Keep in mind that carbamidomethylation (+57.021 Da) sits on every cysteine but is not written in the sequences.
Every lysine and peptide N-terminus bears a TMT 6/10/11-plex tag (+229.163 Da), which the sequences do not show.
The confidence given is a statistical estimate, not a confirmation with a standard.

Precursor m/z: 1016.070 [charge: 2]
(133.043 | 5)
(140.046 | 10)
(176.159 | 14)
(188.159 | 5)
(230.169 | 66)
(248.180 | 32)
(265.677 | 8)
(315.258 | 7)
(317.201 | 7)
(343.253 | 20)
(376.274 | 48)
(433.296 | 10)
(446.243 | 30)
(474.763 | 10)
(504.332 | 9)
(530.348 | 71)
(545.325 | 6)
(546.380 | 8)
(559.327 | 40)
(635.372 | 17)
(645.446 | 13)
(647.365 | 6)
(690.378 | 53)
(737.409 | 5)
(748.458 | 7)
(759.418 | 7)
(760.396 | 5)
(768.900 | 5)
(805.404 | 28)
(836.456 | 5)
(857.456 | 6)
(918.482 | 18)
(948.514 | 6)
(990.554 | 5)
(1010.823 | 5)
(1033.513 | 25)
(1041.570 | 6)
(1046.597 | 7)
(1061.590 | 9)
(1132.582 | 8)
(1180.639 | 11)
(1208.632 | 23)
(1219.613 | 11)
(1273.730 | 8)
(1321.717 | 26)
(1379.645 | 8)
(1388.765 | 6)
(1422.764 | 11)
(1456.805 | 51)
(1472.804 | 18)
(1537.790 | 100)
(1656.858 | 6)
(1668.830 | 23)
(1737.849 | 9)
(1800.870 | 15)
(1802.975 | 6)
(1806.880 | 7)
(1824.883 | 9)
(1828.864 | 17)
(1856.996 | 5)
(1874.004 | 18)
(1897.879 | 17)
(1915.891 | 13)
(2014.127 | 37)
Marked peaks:
230.17	cleaved tag
376.27	y(1)
559.33	b(3)
446.24	b(2)
1472.80	y(11)
635.37	y(3)
1061.59	y(7)
504.33	y(2)
317.20	b(1)
748.46	y(4)
1041.57	b(8)
857.46	b(6)
990.55	y(6)
Ranking:
#1 SELPNSLANQIMQK 99%
Modifications: only the fixed ones
Elemental formula: C82[13C]8H153N21[15N]2O27S
Monoisotopic mass: 2030.1236 Da
Share of listed intensity explained: 24%
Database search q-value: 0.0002
Protein: VWFA domain-containing protein (NEMVEDRAFT_v1g207953, A7S7E3)
Position in protein: 653-666
Taxon: Nematostella vectensis
Precursor neutral mass: 2030.125 Da
Residues the ladder does not order: P4-S6, N9-Q10

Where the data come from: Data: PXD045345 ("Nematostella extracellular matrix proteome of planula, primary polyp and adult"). Sample species: Nematostella vectensis. Sample details: material: decellularized mesoglea (extracellular matrix). The protease used was trypsin. Acquired on Q Exactive.